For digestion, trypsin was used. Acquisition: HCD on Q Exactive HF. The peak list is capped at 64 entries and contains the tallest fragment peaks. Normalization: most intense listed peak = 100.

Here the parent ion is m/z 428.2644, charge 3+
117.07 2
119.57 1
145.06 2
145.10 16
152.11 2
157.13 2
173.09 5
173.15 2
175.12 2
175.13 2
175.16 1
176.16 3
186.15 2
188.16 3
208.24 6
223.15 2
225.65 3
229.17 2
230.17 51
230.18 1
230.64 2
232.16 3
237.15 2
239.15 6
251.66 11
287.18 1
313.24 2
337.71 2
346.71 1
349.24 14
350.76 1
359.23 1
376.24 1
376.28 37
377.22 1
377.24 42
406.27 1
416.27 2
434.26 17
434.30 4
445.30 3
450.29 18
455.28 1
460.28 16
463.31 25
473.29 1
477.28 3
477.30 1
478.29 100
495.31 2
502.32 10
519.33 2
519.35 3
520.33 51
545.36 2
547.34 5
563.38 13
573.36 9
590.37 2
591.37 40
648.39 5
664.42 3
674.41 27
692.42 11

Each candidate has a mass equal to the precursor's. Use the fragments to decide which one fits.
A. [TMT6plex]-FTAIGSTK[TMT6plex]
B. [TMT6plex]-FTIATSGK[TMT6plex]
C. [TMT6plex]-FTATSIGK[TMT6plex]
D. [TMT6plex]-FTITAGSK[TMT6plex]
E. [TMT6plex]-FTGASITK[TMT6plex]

D ([TMT6plex]-FTITAGSK[TMT6plex]).

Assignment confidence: high
Peak identities:
376.28 → y1
463.31 → y2
232.16 → y2^2+
520.33 → y3
346.71 → y5^2+
377.24 → b1
478.29 → b2
591.37 → b3
692.42 → b4
445.30 → y2-18
223.15 → y2-18^2+
502.32 → y3-18
251.66 → y3-18^2+
287.18 → y4-18^2+
337.71 → y5-18^2+
460.28 → b2-18
573.36 → b3-18
674.41 → b4-18
349.24 → a1
450.29 → a2
563.38 → a3
664.42 → a4
117.07 → int GS-28
145.06 → int GS
145.10 → int TA-28
173.09 → int TA
230.17 → intact tag